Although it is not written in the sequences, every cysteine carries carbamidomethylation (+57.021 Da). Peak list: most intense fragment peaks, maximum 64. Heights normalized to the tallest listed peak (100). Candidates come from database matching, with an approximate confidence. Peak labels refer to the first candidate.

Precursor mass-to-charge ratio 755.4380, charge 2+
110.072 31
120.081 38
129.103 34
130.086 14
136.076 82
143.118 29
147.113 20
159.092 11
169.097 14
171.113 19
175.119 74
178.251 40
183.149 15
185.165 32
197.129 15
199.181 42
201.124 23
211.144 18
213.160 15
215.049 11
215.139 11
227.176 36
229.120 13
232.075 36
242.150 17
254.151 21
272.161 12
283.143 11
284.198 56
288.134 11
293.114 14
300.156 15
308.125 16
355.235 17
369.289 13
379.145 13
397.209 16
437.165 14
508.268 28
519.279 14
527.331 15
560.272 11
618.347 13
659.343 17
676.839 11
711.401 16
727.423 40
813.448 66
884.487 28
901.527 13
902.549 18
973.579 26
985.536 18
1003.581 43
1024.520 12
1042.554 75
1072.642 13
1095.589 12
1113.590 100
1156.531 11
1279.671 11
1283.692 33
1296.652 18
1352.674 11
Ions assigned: y1 at 175.119 | a2 at 199.181 | b2 at 227.176 | int(GIA) at 242.150 | b3 at 284.198 | int(EGI) at 300.156 | int(LGIA) at 355.235 | y7 at 813.448 | y8 at 884.487 | y9 at 985.536 | y10 at 1042.554 | y11-H2O at 1095.589 | y11 at 1113.590 | y13 at 1283.692
Best candidate: LLGIAGTAPLEEGIR (99%)
PTMs: none | Mass error: +3.4 ppm | Matched intensity: 37% | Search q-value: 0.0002 | Observed mass: 1508.861 Da | Peptide ends: one end was not made by the enzyme

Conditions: The biological material was derived from Moorella thermoacetica ATCC 39073. Recorded for this sample: strain: ATCC 39073. The digesting enzyme was trypsin. Mass spectrometer Orbitrap Fusion Lumos, fragmentation HCD.